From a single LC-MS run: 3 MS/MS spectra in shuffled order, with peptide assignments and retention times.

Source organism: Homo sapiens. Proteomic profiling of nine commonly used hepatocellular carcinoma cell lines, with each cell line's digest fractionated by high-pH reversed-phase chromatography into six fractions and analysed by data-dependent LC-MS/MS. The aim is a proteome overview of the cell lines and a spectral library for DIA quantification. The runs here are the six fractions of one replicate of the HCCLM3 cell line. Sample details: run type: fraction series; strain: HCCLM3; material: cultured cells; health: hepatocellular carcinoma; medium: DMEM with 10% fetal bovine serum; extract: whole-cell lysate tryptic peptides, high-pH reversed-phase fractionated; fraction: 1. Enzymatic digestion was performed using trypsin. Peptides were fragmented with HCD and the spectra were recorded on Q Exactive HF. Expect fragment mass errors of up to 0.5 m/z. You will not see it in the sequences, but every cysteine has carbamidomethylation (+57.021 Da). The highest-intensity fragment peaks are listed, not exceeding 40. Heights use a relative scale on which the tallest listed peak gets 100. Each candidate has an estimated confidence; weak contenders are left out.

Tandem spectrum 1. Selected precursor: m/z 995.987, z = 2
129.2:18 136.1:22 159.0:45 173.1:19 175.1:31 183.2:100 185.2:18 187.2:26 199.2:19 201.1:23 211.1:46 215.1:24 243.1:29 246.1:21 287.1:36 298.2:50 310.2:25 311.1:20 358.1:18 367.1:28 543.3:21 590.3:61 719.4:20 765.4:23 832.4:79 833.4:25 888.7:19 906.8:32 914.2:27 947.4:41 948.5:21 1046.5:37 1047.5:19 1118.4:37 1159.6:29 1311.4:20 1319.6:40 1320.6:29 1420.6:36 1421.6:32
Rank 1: PISSWTCLVDLEGLNMR
Assignment confidence: confident, 99%
Fragment matches: 175.1 = y1, 590.3 = y5, 719.4 = y6, 832.4 = y7, 947.4 = y8, 1046.5 = y9, 1159.6 = y10, 1319.6 = y11, 1420.6 = y12, 211.1 = b2, 298.2 = b3, 367.1 = b4-H2O, 183.2 = a2, 543.3 = a5, 159.0 = imm W, 833.4 = y7 13C, 948.5 = y8 13C, 1047.5 = y9 13C, 1320.6 = y11 13C, 1421.6 = y12 13C
Recorded at 76.5 min

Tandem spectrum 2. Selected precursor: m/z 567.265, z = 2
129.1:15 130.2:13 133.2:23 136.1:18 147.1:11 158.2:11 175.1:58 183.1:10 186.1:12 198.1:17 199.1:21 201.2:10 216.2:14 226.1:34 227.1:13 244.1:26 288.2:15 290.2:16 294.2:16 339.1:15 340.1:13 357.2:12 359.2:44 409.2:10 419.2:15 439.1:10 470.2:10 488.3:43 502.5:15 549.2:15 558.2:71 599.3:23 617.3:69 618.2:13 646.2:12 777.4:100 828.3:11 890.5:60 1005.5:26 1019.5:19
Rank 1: QDLCEEALR
Assignment confidence: confident, 99%
Fragment matches: 175.1 = y1, 288.2 = y2, 359.2 = y3, 488.3 = y4, 617.3 = y5, 777.4 = y6, 890.5 = y7, 1005.5 = y8, 244.1 = b2, 357.2 = b3, 646.2 = b5, 158.2 = y1-NH3, 599.3 = y5-H2O, 226.1 = b2-H2O, 339.1 = b3-H2O, 828.3 = b7-H2O, 216.2 = a2, 558.2 = precursor-H2O++, 618.2 = y5 13C
Recorded at 33.9 min

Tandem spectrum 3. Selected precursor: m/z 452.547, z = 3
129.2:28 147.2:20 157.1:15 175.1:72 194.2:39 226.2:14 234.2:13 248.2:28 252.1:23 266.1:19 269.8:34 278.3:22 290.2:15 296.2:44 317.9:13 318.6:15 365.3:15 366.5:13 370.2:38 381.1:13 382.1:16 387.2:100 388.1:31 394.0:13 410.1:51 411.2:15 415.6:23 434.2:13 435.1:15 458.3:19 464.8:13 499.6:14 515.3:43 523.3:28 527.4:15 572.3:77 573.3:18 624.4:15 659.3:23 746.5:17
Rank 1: SAHNISSSGGAPDR
Assignment confidence: confident, 99%
Fragment matches: 175.1 = y1, 290.2 = y2, 387.2 = y3, 194.2 = y3++, 458.3 = y4, 515.3 = y5, 572.3 = y6, 659.3 = y7, 746.5 = y8, 296.2 = b3, 410.1 = b4, 523.3 = b5, 370.2 = y3-NH3, 464.8 = y10-H2O++, 388.1 = y3 13C, 411.2 = b4 13C, 573.3 = y6 13C
Recorded at 11.9 min